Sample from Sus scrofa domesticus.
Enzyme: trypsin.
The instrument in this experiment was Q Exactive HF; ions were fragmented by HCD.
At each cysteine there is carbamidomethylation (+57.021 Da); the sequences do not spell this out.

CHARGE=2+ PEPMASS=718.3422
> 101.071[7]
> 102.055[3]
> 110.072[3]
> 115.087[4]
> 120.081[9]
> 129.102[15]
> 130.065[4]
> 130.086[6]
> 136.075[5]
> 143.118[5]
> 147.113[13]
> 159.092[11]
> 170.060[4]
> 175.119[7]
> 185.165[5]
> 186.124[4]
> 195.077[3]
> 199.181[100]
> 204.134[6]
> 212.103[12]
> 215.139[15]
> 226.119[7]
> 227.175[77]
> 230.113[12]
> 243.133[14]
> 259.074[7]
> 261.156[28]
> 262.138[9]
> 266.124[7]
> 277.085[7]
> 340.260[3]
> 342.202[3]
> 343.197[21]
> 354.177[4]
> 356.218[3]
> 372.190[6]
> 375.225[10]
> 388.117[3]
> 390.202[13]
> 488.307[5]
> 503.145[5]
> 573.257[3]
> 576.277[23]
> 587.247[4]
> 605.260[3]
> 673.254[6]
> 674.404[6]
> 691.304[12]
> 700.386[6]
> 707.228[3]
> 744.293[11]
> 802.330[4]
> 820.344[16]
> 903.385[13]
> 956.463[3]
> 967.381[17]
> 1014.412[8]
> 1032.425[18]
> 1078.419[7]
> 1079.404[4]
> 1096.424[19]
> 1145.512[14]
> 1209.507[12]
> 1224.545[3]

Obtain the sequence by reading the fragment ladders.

Charge 2+ and m/z 718.3422 put the neutral mass of the precursor at 1434.670 Da.

y ions: C-terminus first, starting mass water plus a proton (19.018):
y1 147.113: +128.095 = K
y2 204.134: +57.021 = G
y3 261.156: +57.022 = G
y4 390.202: +129.046 = E
y5 576.277: +186.075 = W
y6 691.304: +115.027 = D
y7 820.344: +129.040 = E
y8 967.381: +147.037 = M(+15.99)
y9 1096.424: +129.043 = E
y10 1209.507: +113.083 = L/I
Taking the last y ion from MH+ leaves 226.17 = a mass that would fit L/I + L/I

From the N-terminus, the b series, with one proton (1.007) as its origin:
b2 227.175: +226.168 = a mass that would fit L/I + L/I
b3 340.260: +113.085 = L/I

Sequence with mass gaps: [226.168 Da]LEM(ox)EDWEGGK. Mass does not tell L from I, so L stands for either.

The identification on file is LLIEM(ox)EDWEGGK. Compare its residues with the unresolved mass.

LL accounts for the 226.168 gap (calc. 226.168).
Total: 1434.670 Da calculated, 1434.670 Da from the precursor.

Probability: 99%
Ion assignments:
mz,ion
199.181,a2
227.175,b2
261.156,y3
576.277,y5
1096.424,y9
1032.425,y9-CH4SO
967.381,y8
820.344,y7
129.102,y1-H2O
215.139,internal-IE-CO
1145.512,y10-CH4SO
243.133,internal-IE
390.202,y4
147.113,y1
903.385,y8-CH4SO
1209.507,y10
691.304,y6
159.092,imm(W)
277.085,internal-EM(ox)
1078.419,y9-H2O
259.074,internal-EM(ox)-H2O
372.190,y4-H2O
204.134,y2
130.086,y1-NH3
802.330,y7-H2O
186.124,y2-H2O
1079.404,y9-NH3
102.055,imm(E)
340.260,b3
573.257,y10-CH4SO²⁺
605.260,y10²⁺
356.218,internal-LIE